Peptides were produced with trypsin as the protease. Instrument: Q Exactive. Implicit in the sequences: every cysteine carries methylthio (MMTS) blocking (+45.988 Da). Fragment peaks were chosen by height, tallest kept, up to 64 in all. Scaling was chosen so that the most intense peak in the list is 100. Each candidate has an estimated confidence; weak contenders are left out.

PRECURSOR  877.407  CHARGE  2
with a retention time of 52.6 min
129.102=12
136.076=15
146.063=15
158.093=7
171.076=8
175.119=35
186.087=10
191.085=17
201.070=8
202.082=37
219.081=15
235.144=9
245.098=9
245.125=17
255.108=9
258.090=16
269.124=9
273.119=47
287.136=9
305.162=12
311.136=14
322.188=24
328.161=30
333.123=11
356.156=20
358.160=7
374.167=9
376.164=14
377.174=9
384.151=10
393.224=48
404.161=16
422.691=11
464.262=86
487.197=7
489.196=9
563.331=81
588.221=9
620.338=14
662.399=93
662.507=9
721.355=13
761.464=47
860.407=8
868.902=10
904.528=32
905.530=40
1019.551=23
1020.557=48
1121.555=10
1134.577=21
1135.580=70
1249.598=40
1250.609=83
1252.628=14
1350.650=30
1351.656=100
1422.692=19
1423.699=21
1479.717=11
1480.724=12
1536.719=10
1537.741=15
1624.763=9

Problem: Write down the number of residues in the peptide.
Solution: 17 residues.

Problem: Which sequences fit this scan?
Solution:
- MSGGATDDDE(me)VVVAAFR 90%

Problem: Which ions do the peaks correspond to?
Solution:
158.093 y_1-NH3
175.119 y_1
186.087 int GGA
191.085 a_2
201.070 b_2-H2O
202.082 int SGG
219.081 b_2
258.090 b_3-H2O
273.119 int SGGA
287.136 int GGAT
305.162 y_2-NH3
322.188 y_2
333.123 b_4
358.160 int DE(me)V
376.164 a_5
393.224 y_3
404.161 b_5
464.262 y_4
487.197 b_6-H2O
563.331 y_5
662.399 y_6
761.464 y_7
868.902 p-NH3^2
904.528 y_8
1019.551 y_9
1134.577 y_10
1249.598 y_11
1350.650 y_12

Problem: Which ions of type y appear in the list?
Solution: y1, y2, y3, y4, y5, y6, y7, y8, y9, y10, y11 and y12.

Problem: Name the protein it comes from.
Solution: Myosin regulatory light chain 2 (LOC103515034, A0A3Q0J580), residues 54 to 70.